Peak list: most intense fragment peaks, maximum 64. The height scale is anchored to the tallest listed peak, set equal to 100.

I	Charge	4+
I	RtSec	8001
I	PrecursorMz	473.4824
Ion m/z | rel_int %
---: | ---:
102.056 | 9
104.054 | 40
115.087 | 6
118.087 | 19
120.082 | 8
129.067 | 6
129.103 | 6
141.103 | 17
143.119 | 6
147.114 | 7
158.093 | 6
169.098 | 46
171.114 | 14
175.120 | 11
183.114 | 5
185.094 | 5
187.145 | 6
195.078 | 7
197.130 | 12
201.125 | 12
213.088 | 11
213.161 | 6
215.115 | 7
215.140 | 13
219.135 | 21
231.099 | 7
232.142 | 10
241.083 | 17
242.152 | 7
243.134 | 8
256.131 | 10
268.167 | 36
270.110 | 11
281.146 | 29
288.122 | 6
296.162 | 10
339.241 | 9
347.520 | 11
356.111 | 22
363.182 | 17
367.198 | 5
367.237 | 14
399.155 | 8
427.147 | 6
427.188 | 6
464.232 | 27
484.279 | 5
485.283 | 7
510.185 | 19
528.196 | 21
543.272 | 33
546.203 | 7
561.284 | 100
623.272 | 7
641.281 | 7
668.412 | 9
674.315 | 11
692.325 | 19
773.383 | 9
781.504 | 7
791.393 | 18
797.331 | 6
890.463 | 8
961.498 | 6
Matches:
1) EEDATLSSPAVVMPTMGR [0.99]
Elemental formula: C78H131N21O29S2 | Precursor mass error: +7.5 ppm | Explained intensity: 75% | Protein: Methylmalonate-semialdehyde/malonate-semialdehyde dehydrogenase [acylating], mitochondrial (ALDH6A1, Q02252) | Position in protein: 518-535 | Precursor neutral mass: 1889.900 Da
Fragment annotation: 175.120 -> y1 | 232.142 -> y2 | 363.182 -> y3 | 464.232 -> y4 | 561.284 -> y5 | 281.146 -> y5^2 | 692.325 -> y6 | 791.393 -> y7 | 890.463 -> y8 | 961.498 -> y9 | 546.203 -> b5 | 158.093 -> y1-NH3 | 215.115 -> y2-NH3 | 543.272 -> y5-H2O | 674.315 -> y6-H2O | 773.383 -> y7-H2O | 241.083 -> b2-H2O | 356.111 -> b3-H2O | 427.147 -> b4-H2O | 528.196 -> b5-H2O | 641.281 -> b6-H2O | 102.056 -> a1 | 231.099 -> a2 | 141.103 -> internal PA-CO | 143.119 -> internal AV-CO | 169.098 -> internal PA | 171.114 -> internal AV | 183.114 -> internal LS-H2O | 185.094 -> internal SP | 187.145 -> internal TL-CO | 197.130 -> internal TL-H2O | 201.125 -> internal LS | 215.140 -> internal TL | 256.131 -> internal SPA | 268.167 -> internal PAV | 270.110 -> internal DAT-H2O | 288.122 -> internal DAT | 367.237 -> internal PAVV | 104.054 -> Imm-M

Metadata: Sampled organism(s): Homo sapiens. Conditions of this sample: method: Q Exactive, LC-MS/MS. Digested with trypsin. Which fragmentation method? HCD.